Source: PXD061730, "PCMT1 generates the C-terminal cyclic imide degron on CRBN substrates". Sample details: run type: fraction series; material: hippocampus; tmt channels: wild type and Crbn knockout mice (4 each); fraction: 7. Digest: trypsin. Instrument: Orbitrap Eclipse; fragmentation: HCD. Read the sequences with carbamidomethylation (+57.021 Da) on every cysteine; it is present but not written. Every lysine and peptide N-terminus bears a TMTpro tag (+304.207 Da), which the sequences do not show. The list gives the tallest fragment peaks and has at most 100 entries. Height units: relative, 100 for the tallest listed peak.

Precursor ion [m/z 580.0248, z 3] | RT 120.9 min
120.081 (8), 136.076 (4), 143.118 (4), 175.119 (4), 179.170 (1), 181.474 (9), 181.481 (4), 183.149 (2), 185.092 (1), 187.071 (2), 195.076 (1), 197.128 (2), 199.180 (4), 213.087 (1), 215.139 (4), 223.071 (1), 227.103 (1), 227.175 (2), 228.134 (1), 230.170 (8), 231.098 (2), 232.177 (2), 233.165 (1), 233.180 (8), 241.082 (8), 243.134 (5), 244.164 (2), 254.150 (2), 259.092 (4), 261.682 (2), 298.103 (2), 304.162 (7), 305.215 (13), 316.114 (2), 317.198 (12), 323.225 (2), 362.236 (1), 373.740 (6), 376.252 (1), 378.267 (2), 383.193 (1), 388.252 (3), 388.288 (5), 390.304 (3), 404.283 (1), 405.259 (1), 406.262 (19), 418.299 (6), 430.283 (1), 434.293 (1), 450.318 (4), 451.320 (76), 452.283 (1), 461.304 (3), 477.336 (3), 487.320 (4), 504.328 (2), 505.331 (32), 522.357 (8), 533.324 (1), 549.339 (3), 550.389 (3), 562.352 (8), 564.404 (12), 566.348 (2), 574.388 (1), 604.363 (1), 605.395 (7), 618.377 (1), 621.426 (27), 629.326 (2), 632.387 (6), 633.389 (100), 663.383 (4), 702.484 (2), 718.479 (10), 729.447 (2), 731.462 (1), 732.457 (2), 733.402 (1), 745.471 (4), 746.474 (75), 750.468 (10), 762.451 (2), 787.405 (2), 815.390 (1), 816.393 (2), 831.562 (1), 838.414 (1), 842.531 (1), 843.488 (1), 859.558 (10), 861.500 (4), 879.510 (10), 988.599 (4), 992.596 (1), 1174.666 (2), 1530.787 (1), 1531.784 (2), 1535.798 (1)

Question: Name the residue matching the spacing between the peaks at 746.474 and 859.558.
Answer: Difference 113.084, in line with leucine or isoleucine (L/I) (residue mass 113.084).

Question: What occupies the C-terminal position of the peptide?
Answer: K, that is, lysine.

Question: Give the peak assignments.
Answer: 451.32 -> y1, 564.40 -> y2, 621.43 -> y3, 750.47 -> y4, 879.51 -> y5, 992.60 -> y6, 406.26 -> b1, 505.33 -> b2, 633.39 -> b3, 746.47 -> b4, 859.56 -> b5, 988.60 -> b6, 1174.67 -> b8, 434.29 -> y1-NH3, 732.46 -> y4-H2O, 861.50 -> y5-H2O, 487.32 -> b2-H2O, 729.45 -> b4-NH3, 842.53 -> b5-NH3, 378.27 -> a1, 477.34 -> a2, 605.40 -> a3, 718.48 -> a4, 831.56 -> a5, 187.07 -> EG internal, 199.18 -> LI-CO internal, 215.14 -> IE-CO internal, 227.18 -> LI internal, 228.13 -> VQ internal, 231.10 -> EE-CO internal, 241.08 -> EE-H2O internal, 243.13 -> IE internal, 259.09 -> EE internal, 298.10 -> EEG-H2O internal, 316.11 -> EEG internal, 305.22 -> whole tag

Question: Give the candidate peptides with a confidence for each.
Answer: TVQLIEEGIK
Confidence: 99%

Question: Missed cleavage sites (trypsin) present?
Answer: None.

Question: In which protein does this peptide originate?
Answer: Beta-mannosidase (Manba, Q8K2I4, Mus musculus), residues 325 to 334.

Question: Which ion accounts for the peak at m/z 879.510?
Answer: The signal at m/z 879.510 corresponds to y5, namely the last 5 residues (EEGIK), charge 1+.